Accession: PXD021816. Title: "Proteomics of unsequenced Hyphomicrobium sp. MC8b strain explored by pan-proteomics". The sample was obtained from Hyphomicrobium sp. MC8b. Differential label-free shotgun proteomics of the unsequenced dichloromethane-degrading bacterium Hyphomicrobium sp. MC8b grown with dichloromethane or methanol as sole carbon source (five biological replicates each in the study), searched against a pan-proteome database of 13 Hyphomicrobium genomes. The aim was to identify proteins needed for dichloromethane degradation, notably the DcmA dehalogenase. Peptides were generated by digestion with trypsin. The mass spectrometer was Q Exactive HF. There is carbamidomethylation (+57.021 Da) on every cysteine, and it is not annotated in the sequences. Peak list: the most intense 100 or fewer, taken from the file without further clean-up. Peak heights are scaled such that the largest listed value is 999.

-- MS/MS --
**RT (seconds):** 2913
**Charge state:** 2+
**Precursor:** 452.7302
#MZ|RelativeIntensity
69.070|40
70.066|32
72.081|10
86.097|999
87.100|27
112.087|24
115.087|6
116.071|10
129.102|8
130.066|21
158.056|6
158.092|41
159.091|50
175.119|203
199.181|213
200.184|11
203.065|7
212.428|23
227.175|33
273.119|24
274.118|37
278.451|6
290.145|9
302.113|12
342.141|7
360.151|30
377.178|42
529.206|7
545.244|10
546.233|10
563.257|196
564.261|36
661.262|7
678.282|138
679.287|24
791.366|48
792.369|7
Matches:
#1 ILDWSDR	0.99
Modifications: none | Monoisotopic mass: 903.4450 Da | Precursor mass error: +0.9 ppm | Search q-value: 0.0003 | Precursor neutral mass: 903.446 Da | Residues the ladder does not order: none
Annotated peaks: 86.10 imm(L/I), 87.10 imm(L/I) isotope, 112.09 imm(R-NH3), 158.09 y_1-NH3+, 159.09 imm(W), 175.12 y_1+, 199.18 a_2+, 200.18 a_2+ isotope, 203.07 int(SD), 227.18 b_2+, 273.12 y_2-NH3+, 274.12 int(WS), 290.15 y_2+, 302.11 int(DW), 360.15 y_3-NH3+, 377.18 y_3+, 545.24 y_4-H2O+, 546.23 y_4-NH3+, 563.26 y_4+, 564.26 y_4+ isotope, 661.26 y_5-NH3+, 678.28 y_5+, 679.29 y_5+ isotope, 791.37 y_6+, 792.37 y_6+ isotope